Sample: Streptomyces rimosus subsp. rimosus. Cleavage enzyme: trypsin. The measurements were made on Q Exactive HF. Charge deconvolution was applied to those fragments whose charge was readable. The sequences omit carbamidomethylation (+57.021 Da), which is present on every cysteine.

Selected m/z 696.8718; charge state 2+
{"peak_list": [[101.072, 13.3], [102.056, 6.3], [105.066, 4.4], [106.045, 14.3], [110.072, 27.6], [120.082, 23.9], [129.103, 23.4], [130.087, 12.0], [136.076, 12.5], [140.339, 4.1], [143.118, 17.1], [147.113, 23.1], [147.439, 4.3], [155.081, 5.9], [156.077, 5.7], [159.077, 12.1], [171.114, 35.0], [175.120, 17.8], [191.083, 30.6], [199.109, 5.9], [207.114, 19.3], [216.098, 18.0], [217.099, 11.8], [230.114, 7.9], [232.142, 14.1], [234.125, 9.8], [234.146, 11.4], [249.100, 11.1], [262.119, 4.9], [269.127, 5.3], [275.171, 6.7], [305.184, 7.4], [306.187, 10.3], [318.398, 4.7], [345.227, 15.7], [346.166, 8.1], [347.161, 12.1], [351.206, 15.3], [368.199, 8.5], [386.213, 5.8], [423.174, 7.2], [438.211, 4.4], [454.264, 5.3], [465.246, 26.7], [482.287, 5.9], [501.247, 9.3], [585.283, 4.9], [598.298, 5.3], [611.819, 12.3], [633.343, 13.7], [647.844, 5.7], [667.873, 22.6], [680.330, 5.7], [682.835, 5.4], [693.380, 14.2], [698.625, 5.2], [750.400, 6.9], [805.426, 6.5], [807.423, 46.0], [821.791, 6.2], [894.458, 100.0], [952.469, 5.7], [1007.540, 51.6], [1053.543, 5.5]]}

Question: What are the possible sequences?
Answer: VASQLSGGPNHLGR
Confidence: very high

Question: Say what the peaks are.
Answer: {"101.07": "Imm-Q", "110.07": "Imm-H", "143.12": "a2", "155.08": "int(GP)", "159.08": "int(AS)", "171.11": "b2", "175.12": "y1", "216.10": "int(SQ)", "232.14": "y2", "269.13": "int(GPN)", "345.23": "y3", "368.20": "b4-H2O", "482.29": "y4", "611.82": "y12 2+", "693.38": "y6", "750.40": "y7", "807.42": "y8", "894.46": "y9", "1007.54": "y10"}